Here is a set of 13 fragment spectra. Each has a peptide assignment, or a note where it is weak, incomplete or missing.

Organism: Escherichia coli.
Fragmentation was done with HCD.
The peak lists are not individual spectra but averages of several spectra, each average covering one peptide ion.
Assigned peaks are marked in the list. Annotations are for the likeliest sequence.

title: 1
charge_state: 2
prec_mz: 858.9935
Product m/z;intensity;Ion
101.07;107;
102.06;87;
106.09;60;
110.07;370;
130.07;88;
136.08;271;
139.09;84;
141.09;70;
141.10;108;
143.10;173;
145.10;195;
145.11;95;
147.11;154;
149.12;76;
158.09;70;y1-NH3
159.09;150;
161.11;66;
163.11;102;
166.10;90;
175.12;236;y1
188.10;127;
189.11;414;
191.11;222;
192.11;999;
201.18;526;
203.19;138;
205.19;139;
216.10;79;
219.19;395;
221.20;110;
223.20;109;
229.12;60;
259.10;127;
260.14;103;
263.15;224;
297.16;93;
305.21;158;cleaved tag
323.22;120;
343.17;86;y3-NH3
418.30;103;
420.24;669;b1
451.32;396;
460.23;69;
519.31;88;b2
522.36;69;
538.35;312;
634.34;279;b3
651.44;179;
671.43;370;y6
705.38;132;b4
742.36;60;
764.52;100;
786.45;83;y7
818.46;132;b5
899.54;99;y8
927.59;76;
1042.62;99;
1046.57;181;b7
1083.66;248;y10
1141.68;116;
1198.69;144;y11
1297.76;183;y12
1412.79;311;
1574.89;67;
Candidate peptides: {"[+304.2054]-DVDALIDVLVNAR": "very high"}

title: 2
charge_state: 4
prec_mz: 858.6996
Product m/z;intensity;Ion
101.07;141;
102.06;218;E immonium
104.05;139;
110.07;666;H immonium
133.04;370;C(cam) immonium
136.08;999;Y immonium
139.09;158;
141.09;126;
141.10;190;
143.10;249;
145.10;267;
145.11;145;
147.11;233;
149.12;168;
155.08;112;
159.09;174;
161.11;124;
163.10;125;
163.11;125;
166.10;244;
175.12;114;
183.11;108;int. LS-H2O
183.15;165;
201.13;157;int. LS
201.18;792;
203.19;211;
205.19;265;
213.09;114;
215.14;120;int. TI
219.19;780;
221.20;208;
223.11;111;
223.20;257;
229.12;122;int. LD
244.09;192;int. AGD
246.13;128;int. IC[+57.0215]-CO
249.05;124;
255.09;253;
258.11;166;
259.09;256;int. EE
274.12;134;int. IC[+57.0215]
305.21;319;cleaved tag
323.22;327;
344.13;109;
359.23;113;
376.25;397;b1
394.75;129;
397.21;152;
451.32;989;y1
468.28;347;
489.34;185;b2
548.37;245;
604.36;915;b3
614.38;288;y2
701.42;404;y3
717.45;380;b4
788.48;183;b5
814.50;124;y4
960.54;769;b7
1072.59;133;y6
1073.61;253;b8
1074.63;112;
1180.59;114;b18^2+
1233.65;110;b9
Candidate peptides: {"[+304.2054]-ALDIAGDIC[+57.0215]IYTNHFHTIEELSYK[+304.2054]": "very high"}

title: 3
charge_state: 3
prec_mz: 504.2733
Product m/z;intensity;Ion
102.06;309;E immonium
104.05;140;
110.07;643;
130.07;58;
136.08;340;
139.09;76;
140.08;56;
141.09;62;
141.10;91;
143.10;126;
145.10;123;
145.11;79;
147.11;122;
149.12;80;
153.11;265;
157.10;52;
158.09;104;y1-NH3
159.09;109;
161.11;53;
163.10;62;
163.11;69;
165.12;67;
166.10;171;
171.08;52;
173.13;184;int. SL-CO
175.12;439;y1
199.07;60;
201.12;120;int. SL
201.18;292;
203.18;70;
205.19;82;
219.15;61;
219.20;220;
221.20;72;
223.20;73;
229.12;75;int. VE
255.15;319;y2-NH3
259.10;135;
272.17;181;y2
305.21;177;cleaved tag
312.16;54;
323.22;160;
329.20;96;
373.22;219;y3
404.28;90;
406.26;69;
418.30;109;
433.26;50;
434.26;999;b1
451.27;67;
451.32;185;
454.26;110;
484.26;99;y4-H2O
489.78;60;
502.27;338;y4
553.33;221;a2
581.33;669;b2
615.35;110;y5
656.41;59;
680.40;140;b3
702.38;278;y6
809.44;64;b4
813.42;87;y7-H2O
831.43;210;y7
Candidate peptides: {"[+304.2054]-EFVESLETPR": "very high"}

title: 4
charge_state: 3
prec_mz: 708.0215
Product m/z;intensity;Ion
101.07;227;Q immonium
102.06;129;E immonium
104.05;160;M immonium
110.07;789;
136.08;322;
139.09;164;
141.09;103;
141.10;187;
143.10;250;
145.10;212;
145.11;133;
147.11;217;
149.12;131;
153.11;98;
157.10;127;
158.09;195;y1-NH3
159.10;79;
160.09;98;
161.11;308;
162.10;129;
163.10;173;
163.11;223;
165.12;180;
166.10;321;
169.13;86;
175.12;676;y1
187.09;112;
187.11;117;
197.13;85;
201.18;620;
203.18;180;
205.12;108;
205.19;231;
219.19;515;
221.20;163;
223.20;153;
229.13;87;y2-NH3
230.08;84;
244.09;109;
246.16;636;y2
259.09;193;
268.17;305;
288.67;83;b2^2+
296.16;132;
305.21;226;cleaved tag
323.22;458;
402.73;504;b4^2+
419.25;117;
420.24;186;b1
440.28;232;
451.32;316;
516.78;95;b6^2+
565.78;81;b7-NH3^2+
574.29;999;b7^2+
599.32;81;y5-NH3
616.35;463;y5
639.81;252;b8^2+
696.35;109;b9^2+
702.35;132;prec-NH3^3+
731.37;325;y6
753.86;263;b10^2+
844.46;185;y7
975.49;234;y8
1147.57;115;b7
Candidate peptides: {"[+304.2054]-DRLDNNDMIDQLEAR": "very high"}

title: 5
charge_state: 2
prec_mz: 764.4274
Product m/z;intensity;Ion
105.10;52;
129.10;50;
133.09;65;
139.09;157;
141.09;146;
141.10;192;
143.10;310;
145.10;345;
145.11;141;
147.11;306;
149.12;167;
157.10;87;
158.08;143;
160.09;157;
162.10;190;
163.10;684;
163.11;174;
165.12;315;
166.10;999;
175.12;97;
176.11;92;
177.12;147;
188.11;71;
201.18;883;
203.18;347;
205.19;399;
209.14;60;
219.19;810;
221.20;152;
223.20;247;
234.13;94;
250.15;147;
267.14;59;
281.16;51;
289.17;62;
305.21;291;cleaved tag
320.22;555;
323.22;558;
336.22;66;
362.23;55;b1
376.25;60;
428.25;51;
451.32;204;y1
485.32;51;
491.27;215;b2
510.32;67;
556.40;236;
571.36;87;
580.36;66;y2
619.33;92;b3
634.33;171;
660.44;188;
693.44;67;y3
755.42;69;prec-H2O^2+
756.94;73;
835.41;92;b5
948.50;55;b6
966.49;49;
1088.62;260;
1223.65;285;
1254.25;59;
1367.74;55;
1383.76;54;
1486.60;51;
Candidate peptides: {"[+304.2054]-GEQSELEK[+304.2054]": "high"}

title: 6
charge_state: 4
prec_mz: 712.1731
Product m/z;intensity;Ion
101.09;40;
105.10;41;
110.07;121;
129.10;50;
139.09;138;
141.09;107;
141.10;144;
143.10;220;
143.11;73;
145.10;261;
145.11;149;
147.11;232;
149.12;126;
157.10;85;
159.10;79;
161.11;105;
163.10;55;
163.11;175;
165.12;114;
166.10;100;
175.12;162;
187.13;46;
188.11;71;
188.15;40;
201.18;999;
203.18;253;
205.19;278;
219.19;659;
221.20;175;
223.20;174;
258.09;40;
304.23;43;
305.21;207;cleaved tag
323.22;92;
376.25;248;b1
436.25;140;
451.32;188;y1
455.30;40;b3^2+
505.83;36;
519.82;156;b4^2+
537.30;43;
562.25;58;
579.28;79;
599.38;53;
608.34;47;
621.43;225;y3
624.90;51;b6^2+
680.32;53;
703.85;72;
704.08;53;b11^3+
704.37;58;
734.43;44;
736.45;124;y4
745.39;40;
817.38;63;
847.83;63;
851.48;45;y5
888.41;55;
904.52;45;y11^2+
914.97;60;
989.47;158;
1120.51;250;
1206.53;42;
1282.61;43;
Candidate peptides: {"[+304.2054]-ATK[+304.2054]EPIK[+304.2054]NEAN[+0.9840]N[+0.9840]GLK[+304.2054]": "moderate", "[+304.2054]-ATK[+304.2054]EPIK[+304.2054]N[+0.9840]EANN[+0.9840]GLK[+304.2054]": "very low"}
The peaks do not settle the modification site.

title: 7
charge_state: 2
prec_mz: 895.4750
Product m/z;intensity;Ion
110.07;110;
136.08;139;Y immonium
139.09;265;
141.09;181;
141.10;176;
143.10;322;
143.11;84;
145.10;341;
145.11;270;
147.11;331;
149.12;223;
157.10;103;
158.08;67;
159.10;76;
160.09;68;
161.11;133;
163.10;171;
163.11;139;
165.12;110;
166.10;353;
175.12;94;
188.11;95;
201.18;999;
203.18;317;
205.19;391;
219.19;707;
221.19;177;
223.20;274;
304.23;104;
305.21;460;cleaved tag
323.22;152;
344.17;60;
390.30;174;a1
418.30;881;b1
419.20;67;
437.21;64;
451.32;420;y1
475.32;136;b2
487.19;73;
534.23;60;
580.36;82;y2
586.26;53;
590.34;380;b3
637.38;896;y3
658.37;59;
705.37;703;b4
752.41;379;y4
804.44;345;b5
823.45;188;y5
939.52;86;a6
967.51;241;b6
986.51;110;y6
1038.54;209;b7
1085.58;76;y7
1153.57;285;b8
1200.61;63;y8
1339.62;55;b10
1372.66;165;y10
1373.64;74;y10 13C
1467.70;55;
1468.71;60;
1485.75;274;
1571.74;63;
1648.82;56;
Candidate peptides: {"[+304.2054]-IGDDVYAN[+0.9840]GEK[+304.2054]": "very high"}

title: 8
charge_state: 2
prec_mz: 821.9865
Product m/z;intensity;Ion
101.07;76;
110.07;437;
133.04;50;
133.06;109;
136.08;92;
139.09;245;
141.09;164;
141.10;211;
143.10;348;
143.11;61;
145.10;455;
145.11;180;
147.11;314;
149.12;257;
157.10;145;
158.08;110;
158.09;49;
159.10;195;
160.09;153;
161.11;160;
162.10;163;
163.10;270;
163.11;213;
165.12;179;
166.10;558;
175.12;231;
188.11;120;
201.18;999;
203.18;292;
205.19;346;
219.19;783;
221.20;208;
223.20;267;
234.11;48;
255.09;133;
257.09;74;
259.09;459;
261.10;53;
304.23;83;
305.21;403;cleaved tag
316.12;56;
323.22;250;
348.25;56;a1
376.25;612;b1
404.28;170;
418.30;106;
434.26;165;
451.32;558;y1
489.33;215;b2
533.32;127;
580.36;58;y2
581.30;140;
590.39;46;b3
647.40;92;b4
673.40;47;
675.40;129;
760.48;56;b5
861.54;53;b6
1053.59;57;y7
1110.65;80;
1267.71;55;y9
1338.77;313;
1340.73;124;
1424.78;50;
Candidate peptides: {"[+304.2054]-ALTGLTMAEK[+304.2054]": "high"}

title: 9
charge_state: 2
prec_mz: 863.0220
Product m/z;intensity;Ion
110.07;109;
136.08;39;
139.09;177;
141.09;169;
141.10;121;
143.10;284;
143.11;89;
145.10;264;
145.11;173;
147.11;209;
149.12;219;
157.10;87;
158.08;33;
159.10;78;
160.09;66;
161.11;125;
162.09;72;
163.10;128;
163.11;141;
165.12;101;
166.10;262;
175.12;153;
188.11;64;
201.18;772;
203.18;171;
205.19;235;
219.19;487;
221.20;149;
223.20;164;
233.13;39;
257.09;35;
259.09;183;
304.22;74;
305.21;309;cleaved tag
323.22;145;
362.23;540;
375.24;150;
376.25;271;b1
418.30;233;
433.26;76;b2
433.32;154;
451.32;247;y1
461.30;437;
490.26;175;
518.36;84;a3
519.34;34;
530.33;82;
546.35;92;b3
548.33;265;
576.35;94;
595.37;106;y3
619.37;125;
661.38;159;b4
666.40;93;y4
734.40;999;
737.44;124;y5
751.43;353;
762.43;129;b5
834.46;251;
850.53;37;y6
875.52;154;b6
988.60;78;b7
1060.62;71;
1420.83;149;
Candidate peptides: {"[+304.2054]-AGIDTIIAAGSK[+304.2054]": "high"}

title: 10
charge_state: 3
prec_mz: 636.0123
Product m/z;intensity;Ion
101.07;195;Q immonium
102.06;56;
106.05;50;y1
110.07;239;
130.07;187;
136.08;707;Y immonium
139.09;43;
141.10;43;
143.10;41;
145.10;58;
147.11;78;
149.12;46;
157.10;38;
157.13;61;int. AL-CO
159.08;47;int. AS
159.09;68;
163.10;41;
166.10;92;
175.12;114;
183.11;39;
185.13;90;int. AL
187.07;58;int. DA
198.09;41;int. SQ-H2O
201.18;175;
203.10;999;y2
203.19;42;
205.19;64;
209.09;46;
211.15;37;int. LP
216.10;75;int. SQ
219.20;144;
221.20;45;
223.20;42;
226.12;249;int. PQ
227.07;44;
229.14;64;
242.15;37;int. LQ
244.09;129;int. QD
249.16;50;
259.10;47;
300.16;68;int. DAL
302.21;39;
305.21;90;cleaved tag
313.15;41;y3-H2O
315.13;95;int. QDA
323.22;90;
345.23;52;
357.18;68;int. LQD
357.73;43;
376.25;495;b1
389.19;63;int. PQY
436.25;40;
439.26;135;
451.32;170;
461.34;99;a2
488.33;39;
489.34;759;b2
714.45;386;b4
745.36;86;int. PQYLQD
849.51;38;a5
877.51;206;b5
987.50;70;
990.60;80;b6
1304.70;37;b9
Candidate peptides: {"[+304.2054]-ALPQYLQDALASQPS": "very high"}

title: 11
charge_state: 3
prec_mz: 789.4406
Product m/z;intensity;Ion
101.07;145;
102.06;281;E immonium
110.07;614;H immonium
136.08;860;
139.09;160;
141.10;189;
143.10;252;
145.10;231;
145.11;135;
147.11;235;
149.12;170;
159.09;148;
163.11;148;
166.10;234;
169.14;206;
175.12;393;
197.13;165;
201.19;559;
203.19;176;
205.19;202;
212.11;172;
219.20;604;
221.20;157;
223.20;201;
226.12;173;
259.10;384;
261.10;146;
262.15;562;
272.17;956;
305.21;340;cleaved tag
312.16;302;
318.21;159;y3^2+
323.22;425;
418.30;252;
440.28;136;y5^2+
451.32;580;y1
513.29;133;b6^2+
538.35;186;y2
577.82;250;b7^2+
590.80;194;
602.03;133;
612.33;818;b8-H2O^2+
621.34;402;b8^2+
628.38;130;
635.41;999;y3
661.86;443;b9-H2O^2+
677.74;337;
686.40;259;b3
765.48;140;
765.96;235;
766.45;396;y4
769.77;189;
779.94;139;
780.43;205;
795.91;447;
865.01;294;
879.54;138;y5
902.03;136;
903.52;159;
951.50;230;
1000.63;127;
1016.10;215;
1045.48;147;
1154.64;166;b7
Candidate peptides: {"[+304.2054]-HLMPELESVFLMPSK[+304.2054]": "very high"}

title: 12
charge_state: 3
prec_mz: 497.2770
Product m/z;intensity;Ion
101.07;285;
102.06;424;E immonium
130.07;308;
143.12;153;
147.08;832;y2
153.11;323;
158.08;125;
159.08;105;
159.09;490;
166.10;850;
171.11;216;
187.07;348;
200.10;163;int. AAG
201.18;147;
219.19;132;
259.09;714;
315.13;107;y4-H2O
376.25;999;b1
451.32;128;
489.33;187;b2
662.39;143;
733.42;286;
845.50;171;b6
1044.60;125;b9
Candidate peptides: {"[+304.2054]-AIGDAIAAGLGEGA": "high"}

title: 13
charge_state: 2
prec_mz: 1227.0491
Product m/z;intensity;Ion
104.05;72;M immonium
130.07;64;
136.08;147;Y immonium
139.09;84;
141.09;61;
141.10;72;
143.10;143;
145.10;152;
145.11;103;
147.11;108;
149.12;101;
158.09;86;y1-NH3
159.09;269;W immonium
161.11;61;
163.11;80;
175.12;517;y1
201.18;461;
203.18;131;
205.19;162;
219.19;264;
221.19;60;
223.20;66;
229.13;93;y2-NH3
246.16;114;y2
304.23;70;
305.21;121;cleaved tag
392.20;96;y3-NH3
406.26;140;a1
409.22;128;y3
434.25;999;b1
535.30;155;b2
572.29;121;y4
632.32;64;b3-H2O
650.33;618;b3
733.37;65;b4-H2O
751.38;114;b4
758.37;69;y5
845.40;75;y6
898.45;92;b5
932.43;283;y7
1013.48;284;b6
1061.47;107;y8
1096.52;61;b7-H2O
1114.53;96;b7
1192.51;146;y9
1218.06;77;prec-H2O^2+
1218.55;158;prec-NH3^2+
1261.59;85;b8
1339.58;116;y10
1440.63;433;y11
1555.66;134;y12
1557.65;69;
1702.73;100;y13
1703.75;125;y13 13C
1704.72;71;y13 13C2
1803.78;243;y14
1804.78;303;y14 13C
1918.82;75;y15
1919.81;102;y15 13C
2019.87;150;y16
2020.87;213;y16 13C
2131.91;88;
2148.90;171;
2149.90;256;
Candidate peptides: {"[+304.2054]-ETDTFDTFMESSWYYAR": "very high"}